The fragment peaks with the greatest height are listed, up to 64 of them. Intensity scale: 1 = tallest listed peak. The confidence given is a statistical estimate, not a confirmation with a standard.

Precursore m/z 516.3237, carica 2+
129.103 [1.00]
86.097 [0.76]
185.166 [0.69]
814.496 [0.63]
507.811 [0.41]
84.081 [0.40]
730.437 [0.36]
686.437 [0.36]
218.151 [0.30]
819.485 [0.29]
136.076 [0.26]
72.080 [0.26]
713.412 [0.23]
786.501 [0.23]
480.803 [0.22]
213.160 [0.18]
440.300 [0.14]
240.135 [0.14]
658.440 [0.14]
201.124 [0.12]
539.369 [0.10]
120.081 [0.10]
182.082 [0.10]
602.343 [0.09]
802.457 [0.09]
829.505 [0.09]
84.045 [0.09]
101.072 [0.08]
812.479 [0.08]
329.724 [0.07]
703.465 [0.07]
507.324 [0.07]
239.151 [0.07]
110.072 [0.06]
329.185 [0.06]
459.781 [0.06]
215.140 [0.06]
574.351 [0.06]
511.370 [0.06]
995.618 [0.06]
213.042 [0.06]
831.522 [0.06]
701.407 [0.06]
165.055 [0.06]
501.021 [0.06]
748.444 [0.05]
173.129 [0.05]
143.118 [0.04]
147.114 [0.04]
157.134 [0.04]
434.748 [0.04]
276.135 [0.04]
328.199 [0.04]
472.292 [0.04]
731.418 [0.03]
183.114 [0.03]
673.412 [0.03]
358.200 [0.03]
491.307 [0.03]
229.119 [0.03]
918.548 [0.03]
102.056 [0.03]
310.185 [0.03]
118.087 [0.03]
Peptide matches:
1. LVARVFQKA - 0.99
Chemical formula: C48H82N14O11; Theoretical neutral mass: 1030.6287 Da; Source protein: Lysosome membrane protein 2 (SCARB2, Q14108); Protein positions: 24-32; Protein's organism: Homo sapiens
Fragment ions: y2 218.151; y6 748.444; y7 819.485; y8 918.548; y8++ 459.781; b2 213.160; b4 440.300; b5 539.369; b6 686.437; b7 814.496; y2-NH3 201.124; y3-H2O 328.199; y3-NH3 329.185; y6-NH3 731.418; y7-NH3 802.457; a2 185.166; a5 511.370; a6 658.440; a7 786.501; precursor-NH3++ 507.811; int FQ 276.135; imm(V) 72.080; imm(Q-NH3) 84.045; imm(K-NH3) 84.081; imm(L/I) 86.097; imm(Q) 101.072; imm(F) 120.081

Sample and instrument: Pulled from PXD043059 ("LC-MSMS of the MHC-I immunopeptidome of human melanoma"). Source organism: Homo sapiens. The study maps the MHC class I immunopeptidome of human melanoma to identify tumor antigens for immunotherapy. HLA class I-bound peptides were immunopurified and sequenced by LC-MS/MS, and the peptides were identified against sample-specific databases built from RNA-sequencing. The deposited runs come from several melanoma samples (cell lines or tumor tissues), each injected once or twice, with no treatment groups. Experimental condition: extract: MHC class I immunoprecipitated peptides. The peptides under study were measured in the absence of a protease digestion step. Instrument | orbitrap.